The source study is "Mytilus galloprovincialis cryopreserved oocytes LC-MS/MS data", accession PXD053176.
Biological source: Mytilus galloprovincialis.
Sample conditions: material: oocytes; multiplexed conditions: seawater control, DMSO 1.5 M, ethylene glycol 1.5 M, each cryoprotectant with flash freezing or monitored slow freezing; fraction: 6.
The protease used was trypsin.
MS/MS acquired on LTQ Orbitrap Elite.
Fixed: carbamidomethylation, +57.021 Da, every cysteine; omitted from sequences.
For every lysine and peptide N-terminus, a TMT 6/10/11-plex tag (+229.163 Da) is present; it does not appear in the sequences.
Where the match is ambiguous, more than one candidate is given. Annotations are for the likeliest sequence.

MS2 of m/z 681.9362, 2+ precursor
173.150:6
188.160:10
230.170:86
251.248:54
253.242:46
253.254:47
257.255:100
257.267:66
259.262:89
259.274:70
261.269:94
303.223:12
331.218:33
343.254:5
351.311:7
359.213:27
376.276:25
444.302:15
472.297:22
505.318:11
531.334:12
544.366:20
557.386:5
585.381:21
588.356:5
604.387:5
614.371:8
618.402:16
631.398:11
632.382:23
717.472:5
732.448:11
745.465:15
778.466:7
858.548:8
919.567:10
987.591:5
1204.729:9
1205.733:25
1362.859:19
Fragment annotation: y(1) +K at 376.28, y(2) +E at 505.32, y(3) +L at 618.40, y(6) +STI at 919.57, b(1) +T at 331.22, b(2) +L at 444.30, b(3) +S at 531.33, b(4) +T at 632.38, b(5) +I at 745.47, b(6) +L at 858.55, b(7) +E at 987.59, b(4)-H2O at 614.37, a(1) at 303.22, a(4) at 604.39, a(5) at 717.47, parent at 1362.86, cleaved tag at 230.17
Ranked matches:
1. TLSTILEK [99%]
Formula: C56[13C]8H113N11[15N]2O18
Calculated monoisotopic mass: 1361.8536 Da
Backbone bonds with an ion: 7 of 7
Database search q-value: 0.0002
Protein: Uncharacterized protein (MGAL_10B085410, A0A8B6G8K2)
Residues: 272-279